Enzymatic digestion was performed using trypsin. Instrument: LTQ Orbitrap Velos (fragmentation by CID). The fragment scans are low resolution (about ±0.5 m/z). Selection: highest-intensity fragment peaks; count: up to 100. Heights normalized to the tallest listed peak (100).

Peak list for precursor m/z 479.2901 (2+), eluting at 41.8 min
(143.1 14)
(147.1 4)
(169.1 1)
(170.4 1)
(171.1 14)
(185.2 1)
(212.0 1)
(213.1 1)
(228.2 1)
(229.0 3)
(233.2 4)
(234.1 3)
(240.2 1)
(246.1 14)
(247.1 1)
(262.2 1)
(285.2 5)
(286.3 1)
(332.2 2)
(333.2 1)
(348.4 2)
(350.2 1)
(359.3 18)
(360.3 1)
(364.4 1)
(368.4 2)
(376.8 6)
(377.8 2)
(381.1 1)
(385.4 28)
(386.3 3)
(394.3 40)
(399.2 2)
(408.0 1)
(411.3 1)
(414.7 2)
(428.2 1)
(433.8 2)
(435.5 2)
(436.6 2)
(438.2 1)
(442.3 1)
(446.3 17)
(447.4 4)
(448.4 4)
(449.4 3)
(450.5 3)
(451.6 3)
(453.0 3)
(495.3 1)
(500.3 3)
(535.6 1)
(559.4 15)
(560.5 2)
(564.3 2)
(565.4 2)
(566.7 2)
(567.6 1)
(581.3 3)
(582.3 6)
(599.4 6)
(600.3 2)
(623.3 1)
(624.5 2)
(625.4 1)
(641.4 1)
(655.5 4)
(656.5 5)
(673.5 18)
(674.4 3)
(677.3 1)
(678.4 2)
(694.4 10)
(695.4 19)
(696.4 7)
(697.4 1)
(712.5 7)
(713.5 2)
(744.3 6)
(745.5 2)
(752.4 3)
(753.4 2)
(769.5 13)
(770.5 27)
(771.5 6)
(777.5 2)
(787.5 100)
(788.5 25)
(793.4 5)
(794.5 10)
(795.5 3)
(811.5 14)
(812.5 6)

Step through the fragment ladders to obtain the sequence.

The 2+ precursor at m/z 479.2901 corresponds to a neutral mass of 956.566 Da.

y series from the C-terminal end, starting value H2O + H+ (19.018):
y1 147.1: +128.1 = K/Q
y2 246.1: +99.0 = V
y3 359.3: +113.2 = L/I
y5 559.4: +200.1 = possibly A + E, or L/I + S, or T + V (order not shown)
y6 673.5: +114.1 = N
y7 787.5: +114.0 = N
MH+ - last y ion: 170.1 = possibly A + V, or G + L/I (order not shown)

From a start of one proton (1.007), the b ions read from the N-terminal end:
b2 171.1: +170.1 = possibly A + V, or G + L/I (order not shown)
b3 285.2: +114.1 = N
b4 399.2: +114.0 = N
b5 500.3: +101.1 = T
b6 599.4: +99.1 = V
b7 712.5: +113.1 = L/I
b8 811.5: +99.0 = V
From the last b ion up to MH+ less water: 128.1 = K/Q

Together the steps give [170.1 Da]NNTVLV(K/Q), with each open stretch written as its mass. Leu and Ile weigh the same, so both are written L.

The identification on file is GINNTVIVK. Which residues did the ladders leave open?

170.1 = GI (calculated 170.106)
Calculated mass 956.565 Da; observed 956.566 Da.

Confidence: 0.99
Matched peaks: 147.1 y1, 246.1 y2, 359.3 y3, 559.4 y5, 673.5 y6, 787.5 y7, 394.3 y7++, 171.1 b2, 285.2 b3, 399.2 b4, 500.3 b5, 599.4 b6, 712.5 b7, 811.5 b8, 655.5 y6-H2O, 656.5 y6-NH3, 769.5 y7-H2O, 770.5 y7-NH3, 385.4 y7-H2O++, 581.3 b6-H2O, 582.3 b6-NH3, 694.4 b7-H2O, 695.4 b7-NH3, 793.4 b8-H2O, 794.5 b8-NH3, 143.1 a2, 360.3 y3 M+1, 560.5 y5 M+1, 600.3 b6 M+1, 674.4 y6 M+1, 696.4 b7-NH3 M+1, 713.5 b7 M+1, 771.5 y7-NH3 M+1, 788.5 y7 M+1, 795.5 b8-NH3 M+1, 812.5 b8 M+1